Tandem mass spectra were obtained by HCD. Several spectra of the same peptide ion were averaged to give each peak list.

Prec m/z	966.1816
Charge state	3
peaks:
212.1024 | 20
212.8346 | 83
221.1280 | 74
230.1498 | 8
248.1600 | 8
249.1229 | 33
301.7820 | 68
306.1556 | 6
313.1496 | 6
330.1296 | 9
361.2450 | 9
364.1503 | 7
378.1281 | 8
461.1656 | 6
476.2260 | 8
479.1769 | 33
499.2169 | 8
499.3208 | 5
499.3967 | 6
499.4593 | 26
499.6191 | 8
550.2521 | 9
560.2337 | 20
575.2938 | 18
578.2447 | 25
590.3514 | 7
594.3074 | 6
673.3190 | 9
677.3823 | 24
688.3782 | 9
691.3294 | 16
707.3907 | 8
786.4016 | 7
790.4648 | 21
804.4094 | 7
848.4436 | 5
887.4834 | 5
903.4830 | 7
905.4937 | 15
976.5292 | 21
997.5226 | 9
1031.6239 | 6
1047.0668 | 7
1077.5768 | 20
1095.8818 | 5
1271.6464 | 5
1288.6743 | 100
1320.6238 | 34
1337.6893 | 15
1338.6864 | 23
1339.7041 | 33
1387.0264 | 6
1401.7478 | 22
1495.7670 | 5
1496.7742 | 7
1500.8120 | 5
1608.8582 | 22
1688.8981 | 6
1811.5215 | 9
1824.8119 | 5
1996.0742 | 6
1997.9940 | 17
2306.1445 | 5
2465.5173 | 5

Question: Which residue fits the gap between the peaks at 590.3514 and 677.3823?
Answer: The interval measures 87.0309 and matches serine (S), residue mass 87.0320.

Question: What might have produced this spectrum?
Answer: TFDDVLLVPAHSTVLPNTADLSTQLTK
Posterior probability: 99%
Other possibilities: -

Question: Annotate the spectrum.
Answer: 212.10 = int. PN, 221.13 = a2, 230.15 = y2-H2O, 248.16 = y2, 249.12 = b2, 306.16 = int. PAH, 313.15 = int. PNT, 330.13 = int. DDV, 361.25 = y3, 364.15 = b3, 378.13 = int. FDD, 461.17 = b4-H2O, 479.18 = b4, 499.22 = int. PNTAD, 550.25 = a5, 560.23 = b5-H2O, 578.24 = b5, 590.35 = y5, 673.32 = b6-H2O, 677.38 = y6, 691.33 = b6, 786.40 = b7-H2O, 790.46 = y7, 804.41 = b7, 887.48 = y8-H2O, 903.48 = b8, 905.49 = y8, 976.53 = y9, 997.52 = y19++, 1047.07 = y20++, 1077.58 = y10, 1271.65 = y12-NH3, 1288.67 = y12, 1401.75 = y13, 1495.77 = b14, 1496.77 = b14 isotope, 1500.81 = y14, 1608.86 = b15, 1688.90 = y16

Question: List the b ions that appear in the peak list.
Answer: b2, b3, b4, b5, b6, b7, b8, b14 and b15.

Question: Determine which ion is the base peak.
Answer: Assignment for m/z 1288.6743: y12, i.e. the last 12 residues (PNTADLSTQLTK), charge 1+.

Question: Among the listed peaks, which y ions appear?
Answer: y2, y3, y5, y6, y7, y8, y9, y10, y12, y13, y14, y16, y19 and y20.